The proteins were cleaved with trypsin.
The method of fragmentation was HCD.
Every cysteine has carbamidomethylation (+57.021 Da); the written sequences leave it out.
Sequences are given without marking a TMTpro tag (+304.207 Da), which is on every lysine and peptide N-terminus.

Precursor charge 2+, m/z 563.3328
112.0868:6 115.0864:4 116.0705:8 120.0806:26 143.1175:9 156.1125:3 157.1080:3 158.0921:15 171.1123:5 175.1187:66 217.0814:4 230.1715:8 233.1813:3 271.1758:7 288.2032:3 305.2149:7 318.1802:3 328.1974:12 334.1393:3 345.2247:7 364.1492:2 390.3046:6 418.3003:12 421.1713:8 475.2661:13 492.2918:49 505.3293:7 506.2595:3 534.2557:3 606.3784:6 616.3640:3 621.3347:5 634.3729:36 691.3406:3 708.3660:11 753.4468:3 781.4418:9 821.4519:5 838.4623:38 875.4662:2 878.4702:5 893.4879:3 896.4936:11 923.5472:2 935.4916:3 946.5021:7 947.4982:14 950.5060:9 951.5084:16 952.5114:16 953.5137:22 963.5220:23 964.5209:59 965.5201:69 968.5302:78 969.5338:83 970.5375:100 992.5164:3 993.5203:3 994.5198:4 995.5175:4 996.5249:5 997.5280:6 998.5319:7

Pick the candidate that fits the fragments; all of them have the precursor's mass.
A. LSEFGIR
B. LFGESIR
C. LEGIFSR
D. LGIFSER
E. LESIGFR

The answer is A.

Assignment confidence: 99%
Assigned peaks:
112.09,imm(R-NH3)
120.08,imm(F)
157.11,y1-H2O+
158.09,y1-NH3+
175.12,y1+
271.18,y2-NH3+
288.20,y2+
305.21,cleaved tag
318.18,internal FGI
328.20,y3-NH3+
334.14,internal EFG
345.22,y3+
364.15,internal SEF
390.30,a1+
418.30,b1+
421.17,internal SEFG
475.27,y4-NH3+
492.29,y4+
505.33,b2+
606.38,a3+
616.36,b3-H2O+
621.33,y5+
634.37,b3+
691.34,y6-NH3+
708.37,y6+
753.45,a4+
781.44,b4+
838.46,b5+